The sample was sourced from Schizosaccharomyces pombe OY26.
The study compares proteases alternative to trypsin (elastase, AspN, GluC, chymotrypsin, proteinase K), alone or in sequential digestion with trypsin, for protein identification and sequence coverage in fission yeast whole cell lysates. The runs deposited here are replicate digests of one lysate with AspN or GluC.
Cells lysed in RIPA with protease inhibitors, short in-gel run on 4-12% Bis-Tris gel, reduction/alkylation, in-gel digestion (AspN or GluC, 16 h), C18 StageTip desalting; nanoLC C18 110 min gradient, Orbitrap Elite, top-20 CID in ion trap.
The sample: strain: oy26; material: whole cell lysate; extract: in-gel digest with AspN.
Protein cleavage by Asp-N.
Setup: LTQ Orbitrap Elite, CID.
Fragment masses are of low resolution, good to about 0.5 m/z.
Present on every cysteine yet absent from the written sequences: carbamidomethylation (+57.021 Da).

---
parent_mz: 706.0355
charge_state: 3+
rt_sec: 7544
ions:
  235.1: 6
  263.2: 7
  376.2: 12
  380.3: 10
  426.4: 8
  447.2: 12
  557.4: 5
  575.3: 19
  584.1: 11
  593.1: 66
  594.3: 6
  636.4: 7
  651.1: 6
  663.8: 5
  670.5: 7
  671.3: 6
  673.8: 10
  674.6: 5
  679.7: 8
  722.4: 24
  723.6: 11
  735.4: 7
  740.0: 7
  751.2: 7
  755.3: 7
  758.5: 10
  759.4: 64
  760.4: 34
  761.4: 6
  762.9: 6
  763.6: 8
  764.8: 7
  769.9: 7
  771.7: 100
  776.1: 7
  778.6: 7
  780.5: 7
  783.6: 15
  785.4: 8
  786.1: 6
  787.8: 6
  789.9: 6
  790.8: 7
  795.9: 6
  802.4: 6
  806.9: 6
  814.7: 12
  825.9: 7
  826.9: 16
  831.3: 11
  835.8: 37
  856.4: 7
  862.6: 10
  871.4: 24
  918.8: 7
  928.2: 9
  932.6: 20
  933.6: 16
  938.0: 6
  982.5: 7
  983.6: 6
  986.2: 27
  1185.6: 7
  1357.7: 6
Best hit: DFLAQFPIPTNLPSNKWQ
Reliability: fairly confident
Elemental formula: C100H146N24O27
Calculated monoisotopic mass: 2115.0789 Da
Precursor error: +2.7 ppm
Explained intensity: 55%
Bond coverage: 6 of 17
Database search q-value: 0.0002
Source protein: Protein sds23/moc1 (sds23, Q09826)
Location: 26-43
Identified fragments: 235.1 is a2; 263.2 is b2; 376.2 is b3; 380.3 is y6++; 447.2 is b4; 575.3 is y4 or b5; 593.1 is y10++; 670.5 is b12-H2O++; 679.7 is b12++; 722.4 is b6; 759.4 is y6; 760.4 is y6 iso1; 771.7 is y13++ or b14++; 802.4 is b7-NH3; 835.8 is y14++; 871.4 is y15++; 932.6 is b8; 1357.7 is b12